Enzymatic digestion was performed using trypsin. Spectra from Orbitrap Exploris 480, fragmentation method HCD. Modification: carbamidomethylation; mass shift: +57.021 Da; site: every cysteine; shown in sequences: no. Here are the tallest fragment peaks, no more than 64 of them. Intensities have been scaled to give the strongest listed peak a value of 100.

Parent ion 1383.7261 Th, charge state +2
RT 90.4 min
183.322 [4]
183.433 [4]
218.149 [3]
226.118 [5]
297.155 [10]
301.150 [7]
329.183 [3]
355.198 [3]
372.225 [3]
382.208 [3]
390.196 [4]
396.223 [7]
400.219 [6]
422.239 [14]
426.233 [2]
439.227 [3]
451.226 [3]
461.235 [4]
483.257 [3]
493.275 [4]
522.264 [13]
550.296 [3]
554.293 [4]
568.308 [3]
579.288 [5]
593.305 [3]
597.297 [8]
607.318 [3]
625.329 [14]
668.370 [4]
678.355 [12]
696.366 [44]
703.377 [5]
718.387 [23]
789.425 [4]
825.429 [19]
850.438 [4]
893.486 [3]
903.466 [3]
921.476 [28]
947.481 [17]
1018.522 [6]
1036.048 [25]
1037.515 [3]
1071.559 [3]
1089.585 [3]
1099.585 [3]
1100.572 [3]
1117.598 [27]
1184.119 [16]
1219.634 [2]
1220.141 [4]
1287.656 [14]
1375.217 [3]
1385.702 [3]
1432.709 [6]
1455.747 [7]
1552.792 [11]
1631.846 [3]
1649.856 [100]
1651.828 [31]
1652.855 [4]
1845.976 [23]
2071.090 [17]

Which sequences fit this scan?
1. VSAAAPAGAPGAPVPPPAPTAAPEFLAGDAK (firm)

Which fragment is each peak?
y2 (218.149), internal-PAG (226.118), internal-APAG (297.155), internal-SAAA (301.150), b4 (329.183), a5 (372.225), b5-H2O (382.208), y4 (390.196), b5 (400.219), internal-PGAPV (422.239), internal-PAGAPG (451.226), y5 (461.235), b7-H2O (550.296), b7 (568.308), b8-H2O (607.318), b8 (625.329), a9 (668.370), b9-H2O (678.355), b9 (696.366), y7-H2O (703.377), y17(2+) (825.429), b11 (850.438), a12 (893.486), b12-H2O (903.466), b12 (921.476), y9 (947.481), b13 (1018.522), y22(2+) (1036.048), y23(2+) (1071.559), b14-H2O (1099.585), b14 (1117.598), y26(2+) (1184.119), y27(2+) (1219.634), y27(2+) isotope (1220.141), y13 (1287.656), parent-NH3(2+) (1375.217), y15 (1455.747), y16 (1552.792), y17-H2O (1631.846), y17 (1649.856), y19 (1845.976), y22 (2071.090)

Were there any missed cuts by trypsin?
Zero.

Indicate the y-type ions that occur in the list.
y2, y4, y5, y9, y13, y15, y16, y17, y19, y22, y23, y26 and y27.

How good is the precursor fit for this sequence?
-0.4 ppm, based on a calculated m/z of 1383.7267.

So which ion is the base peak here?
Assignment for m/z 1649.856: y17, i.e. the last 17 residues (PPPAPTAAPEFLAGDAK), charge 1+.